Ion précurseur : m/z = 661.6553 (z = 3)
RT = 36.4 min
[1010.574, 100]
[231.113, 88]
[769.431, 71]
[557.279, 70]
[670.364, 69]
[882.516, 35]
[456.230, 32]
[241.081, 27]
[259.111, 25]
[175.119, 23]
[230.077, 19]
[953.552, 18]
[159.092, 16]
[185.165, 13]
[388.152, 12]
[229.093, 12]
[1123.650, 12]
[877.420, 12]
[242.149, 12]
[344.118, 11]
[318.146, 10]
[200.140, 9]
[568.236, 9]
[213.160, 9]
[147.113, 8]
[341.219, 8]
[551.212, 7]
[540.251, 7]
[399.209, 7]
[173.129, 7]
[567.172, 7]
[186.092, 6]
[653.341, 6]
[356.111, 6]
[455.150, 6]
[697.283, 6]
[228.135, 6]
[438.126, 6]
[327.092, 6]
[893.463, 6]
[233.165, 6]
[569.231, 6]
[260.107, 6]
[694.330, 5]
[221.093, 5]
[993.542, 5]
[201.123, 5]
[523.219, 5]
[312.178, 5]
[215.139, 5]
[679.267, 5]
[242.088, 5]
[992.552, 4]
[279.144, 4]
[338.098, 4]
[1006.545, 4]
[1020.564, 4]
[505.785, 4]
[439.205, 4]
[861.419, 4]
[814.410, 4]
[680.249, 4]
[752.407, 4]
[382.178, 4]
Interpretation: (pyro)-QFEEDNNIGAIVITGSHR - 99%
Calculated monoisotopic mass: 1981.9494 Da
Bond coverage: 13 of 17
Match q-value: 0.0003
From protein: Probable enoyl-CoA hydratase, mitochondrial (M513_03598, A0A085MEA0)
Organism: Trichuris suis
Residues the ladder does not order: Q1-F2, E4-N7
Peak labels: y1 at 175.119, internal-IV-CO at 185.165, internal-NI-CO at 200.140, internal-IV at 213.160, internal-IT at 215.139, internal-NI at 228.135, internal-NN at 229.093, internal-DN at 230.077, a2 at 231.113, internal-IGA at 242.149, b2 at 259.111, y5++ at 279.144, y2 at 312.178, internal-GAIV at 341.219, internal-DNN at 344.118, b3 at 388.152, y3 at 399.209, y4-NH3 at 439.205, y4 at 456.230, y10++ at 505.785, y5-NH3 at 540.251, y5 at 557.279, y6-NH3 at 653.341, y6 at 670.364, y7-NH3 at 752.407, y7 at 769.431, y8 at 882.516, y9 at 953.552, y10-NH3 at 993.542, y10 at 1010.574, y11 at 1123.650

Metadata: The sample derives from Trichuris suis. SDS-PAGE band excised, reduced, alkylated, in-gel trypsin digestion; nano-LC on Acclaim PepMap C18 (25 cm) with acetonitrile/formic acid gradient; Q Exactive HF Orbitrap, positive mode, top-10 HCD data-dependent acquisition. Protease: trypsin.